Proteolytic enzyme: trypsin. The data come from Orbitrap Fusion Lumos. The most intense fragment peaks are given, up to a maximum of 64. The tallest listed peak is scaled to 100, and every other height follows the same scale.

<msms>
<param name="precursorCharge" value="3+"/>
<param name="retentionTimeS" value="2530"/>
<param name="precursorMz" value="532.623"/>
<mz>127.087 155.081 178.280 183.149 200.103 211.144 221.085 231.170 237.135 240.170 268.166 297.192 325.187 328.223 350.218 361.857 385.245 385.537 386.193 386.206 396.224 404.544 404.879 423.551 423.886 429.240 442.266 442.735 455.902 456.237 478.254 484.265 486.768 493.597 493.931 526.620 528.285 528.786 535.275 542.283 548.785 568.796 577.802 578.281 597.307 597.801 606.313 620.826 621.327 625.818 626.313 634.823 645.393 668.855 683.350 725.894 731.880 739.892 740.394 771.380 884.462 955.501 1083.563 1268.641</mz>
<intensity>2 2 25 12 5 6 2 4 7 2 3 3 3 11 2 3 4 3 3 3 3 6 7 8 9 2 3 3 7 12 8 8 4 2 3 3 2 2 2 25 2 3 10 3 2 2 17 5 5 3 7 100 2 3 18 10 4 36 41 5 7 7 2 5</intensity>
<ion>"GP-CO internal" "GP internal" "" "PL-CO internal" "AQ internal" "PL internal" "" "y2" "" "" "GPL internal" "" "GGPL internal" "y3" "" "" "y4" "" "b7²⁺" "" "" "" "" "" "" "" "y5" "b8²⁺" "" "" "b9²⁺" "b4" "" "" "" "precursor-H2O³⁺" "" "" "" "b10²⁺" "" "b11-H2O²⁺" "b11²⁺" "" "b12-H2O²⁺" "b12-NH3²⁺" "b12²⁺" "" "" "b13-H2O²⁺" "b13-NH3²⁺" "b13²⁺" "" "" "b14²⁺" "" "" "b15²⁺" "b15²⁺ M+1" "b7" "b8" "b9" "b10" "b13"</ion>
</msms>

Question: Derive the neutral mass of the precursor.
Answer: 1594.847 Da, obtained as 3 × (m/z − 1.00728).

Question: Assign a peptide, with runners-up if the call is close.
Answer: KFAHTDAIAQAGGPLV
Est. probability: 99%

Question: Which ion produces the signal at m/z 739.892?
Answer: mz=739.892; ion=b15²⁺; description=the first 15 residues (KFAHTDAIAQAGGPL), charge 2+

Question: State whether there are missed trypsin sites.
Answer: 1, namely after K1.